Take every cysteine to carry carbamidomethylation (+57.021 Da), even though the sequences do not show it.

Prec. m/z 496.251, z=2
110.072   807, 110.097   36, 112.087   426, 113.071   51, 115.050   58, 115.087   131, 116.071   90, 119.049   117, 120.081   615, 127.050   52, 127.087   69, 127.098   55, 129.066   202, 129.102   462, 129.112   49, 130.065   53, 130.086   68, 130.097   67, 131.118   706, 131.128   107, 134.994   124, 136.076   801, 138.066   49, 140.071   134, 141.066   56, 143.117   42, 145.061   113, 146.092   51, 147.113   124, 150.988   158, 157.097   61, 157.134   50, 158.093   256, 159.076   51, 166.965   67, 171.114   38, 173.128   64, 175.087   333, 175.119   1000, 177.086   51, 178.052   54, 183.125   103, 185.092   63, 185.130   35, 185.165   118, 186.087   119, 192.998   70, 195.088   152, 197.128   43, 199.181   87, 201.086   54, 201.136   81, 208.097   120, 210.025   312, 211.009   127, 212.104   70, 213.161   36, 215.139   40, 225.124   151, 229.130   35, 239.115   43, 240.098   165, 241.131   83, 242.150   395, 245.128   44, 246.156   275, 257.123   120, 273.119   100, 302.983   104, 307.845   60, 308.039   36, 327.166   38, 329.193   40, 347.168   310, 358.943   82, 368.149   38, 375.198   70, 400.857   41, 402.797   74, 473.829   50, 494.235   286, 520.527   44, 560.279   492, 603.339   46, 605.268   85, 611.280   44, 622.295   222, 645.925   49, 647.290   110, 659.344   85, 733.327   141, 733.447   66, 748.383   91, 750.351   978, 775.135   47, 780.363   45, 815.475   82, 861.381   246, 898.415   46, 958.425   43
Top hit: LQQQFGDR
Estimated probability: 98%
Molecular formula: C42H66N14O14 | Calculated monoisotopic mass: 990.4883 Da | Intensity explained: 35% | Bonds covered: 5 of 7 | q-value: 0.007 | Neutral mass: 990.487 Da | Order taken from the database: L1-Q2, G6-D7
Labelled peaks:
y1: 175.119
y6: 750.351
immonium F: 120.081
immonium R-NH3: 112.087
b2: 242.150
y3: 347.168
y4: 494.235
y1-NH3: 158.093
y7-NH3: 861.381
y5: 622.295
b2-NH3: 225.124
y6-NH3: 733.327
y2-NH3: 273.119
y5-NH3: 605.268
immonium R: 129.112

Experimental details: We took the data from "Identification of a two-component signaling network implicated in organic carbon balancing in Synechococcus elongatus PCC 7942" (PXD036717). The sample originates from Synechococcus elongatus PCC 7942 = FACHB-805. Sample conditions: strain: PCC 7942; material: cells; genotype: sucrose export strain (CscB-SPS); extract: streptavidin-enriched biotinylated proteins; comparison: ManS-APEX2 bait versus parent strain without fusion. For digestion, trypsin was used. MS instrument: Q Exactive. Fragment peaks have been charge-reduced to 1+ wherever their charge could be determined.